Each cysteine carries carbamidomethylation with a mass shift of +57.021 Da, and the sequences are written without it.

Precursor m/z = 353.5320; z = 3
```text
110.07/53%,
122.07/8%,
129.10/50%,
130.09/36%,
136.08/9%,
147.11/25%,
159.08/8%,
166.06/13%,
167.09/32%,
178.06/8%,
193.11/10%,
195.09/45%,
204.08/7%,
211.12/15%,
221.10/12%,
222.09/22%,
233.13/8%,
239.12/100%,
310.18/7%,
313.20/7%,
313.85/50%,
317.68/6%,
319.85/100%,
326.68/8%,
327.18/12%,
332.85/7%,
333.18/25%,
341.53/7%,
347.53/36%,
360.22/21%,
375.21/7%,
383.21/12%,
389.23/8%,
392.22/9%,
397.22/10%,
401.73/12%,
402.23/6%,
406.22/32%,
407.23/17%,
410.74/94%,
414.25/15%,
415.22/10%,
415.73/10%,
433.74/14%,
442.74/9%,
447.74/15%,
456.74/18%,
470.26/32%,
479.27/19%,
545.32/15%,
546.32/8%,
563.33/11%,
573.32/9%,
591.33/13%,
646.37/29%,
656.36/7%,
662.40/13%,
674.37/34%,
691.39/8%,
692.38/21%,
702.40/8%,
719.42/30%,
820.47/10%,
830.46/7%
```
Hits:
1. THTGVRPYK	very strong, 99%
Modifications: none | Molecular formula: C47H75N15O13 | Share of listed intensity explained: 62% | Source protein: Putative transcription factor Ovo-like 1 (OVOL1, O14753) | Protein positions: 167-175 | Organism: Homo sapiens | Precursor neutral mass: 1057.574 Da | Order not fixed by the main ion series: none
Fragment assignments:
mz,ion
110.07,imm(H)
129.10,y1-H2O
130.09,y1-NH3
136.08,imm(Y)
147.11,y1
159.08,internal TG
211.12,a2
221.10,b2-H2O
239.12,b2
310.18,y2
313.20,internal GVR
317.68,b6-H2O^2
319.85,y8^3
326.68,b6^2
347.53,prec-H2O^3
360.22,y6^2
375.21,b7^2
401.73,y7-H2O^2
402.23,y7-NH3^2
407.23,y3
410.74,y7^2
414.25,internal TGVR
447.74,b8-H2O^2
456.74,b8^2
470.26,y8-H2O^2
479.27,y8^2
545.32,y4-H2O
563.33,y4
662.40,y5
702.40,y6-NH3
719.42,y6
820.47,y7

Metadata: Organism(s): Homo sapiens. Peptides were generated by digestion with trypsin. Fragmentation = HCD.